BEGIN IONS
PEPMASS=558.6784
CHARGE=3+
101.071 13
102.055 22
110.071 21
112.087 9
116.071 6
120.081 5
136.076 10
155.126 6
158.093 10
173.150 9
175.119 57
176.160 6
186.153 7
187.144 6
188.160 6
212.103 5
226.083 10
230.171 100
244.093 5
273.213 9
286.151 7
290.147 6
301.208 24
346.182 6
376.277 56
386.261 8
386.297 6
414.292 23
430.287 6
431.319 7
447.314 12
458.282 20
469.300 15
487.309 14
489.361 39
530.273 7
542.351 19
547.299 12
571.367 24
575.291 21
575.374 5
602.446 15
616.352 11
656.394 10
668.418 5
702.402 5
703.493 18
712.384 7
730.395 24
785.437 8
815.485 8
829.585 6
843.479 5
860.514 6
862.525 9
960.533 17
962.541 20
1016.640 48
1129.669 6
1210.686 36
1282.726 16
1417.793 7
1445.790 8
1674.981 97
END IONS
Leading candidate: EK[TMT6plex]ENIQTLLK[TMT6plex]
Certainty: 99%
Chemical formula: C69[13C]8H134N16[15N]2O22; Precursor error: +0.3 ppm; Share of listed intensity explained: 33%; Bond coverage: 8 of 9; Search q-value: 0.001; Taxon: Homo sapiens; Measured neutral mass: 1673.013 Da; Residues whose order the peaks leave open: E1-K2
Labelled peaks: 376.277 -> y1 | 489.361 -> y2 | 602.446 -> y3 | 703.493 -> y4 | 487.309 -> b2 | 616.352 -> b3 | 730.395 -> b4 | 843.479 -> b5 | 469.300 -> b2-H2O | 712.384 -> b4-H2O | 102.055 -> a1 | 702.402 -> a4 | 815.485 -> a5 | 101.071 -> immonium Q | 230.171 -> intact tag

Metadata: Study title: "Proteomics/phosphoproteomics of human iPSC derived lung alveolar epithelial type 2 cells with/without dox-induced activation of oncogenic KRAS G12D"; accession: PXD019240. The sample was prepared from Homo sapiens. Experimental condition: strain: iPSC line with NKX2-1 GFP and SFTPC tdTomato reporters; material: iPSC-derived alveolar epithelial type 2 cells; genotype: doxycycline-inducible KRAS G12D in AAVS1; extract: whole proteome; tmt mix: doxycycline vs vehicle. Cleaved with trypsin. Instrument = Q Exactive HF-X. Multiply charged fragments may be listed at their singly charged m/z, since the data were charge-deconvoluted.